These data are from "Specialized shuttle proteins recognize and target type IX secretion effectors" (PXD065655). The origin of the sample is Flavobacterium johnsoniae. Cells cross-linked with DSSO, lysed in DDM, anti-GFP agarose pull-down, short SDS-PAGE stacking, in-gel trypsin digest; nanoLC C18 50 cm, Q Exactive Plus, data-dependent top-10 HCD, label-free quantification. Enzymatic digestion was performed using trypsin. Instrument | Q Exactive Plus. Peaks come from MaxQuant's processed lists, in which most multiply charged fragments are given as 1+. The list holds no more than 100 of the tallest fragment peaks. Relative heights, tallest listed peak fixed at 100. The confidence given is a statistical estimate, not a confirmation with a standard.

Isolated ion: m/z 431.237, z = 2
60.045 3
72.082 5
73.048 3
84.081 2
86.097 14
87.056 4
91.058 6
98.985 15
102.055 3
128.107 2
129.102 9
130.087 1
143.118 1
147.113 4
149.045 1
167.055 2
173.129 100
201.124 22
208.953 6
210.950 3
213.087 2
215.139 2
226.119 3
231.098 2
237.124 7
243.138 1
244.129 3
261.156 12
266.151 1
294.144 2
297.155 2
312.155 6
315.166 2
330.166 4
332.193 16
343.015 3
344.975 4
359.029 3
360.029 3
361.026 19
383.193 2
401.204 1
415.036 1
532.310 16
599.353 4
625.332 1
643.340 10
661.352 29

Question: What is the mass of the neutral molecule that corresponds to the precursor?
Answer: It is 860.459 Da, since (m/z − 1.00728) × 2 gives that value.

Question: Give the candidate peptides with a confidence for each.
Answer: SLETVANK
Conf.: 0.99

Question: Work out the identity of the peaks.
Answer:
147.113	y1
261.156	y2
332.193	y3
532.310	y5
661.352	y6
201.124	b2
330.166	b3
129.102	y1-H2O
130.087	y1-NH3
244.129	y2-NH3
315.166	y3-NH3
643.340	y6-H2O
312.155	b3-H2O
60.045	a1
173.129	a2
213.087	int(ET-H2O)
231.098	int(ET)
401.204	int(ETVA)
72.082	imm V
84.081	imm K-NH3
86.097	imm L/I
87.056	imm N
102.055	imm E

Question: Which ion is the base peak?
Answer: The ion at m/z 173.129 is a2, corresponding to the first 2 residues (SL), charge 1+, minus CO.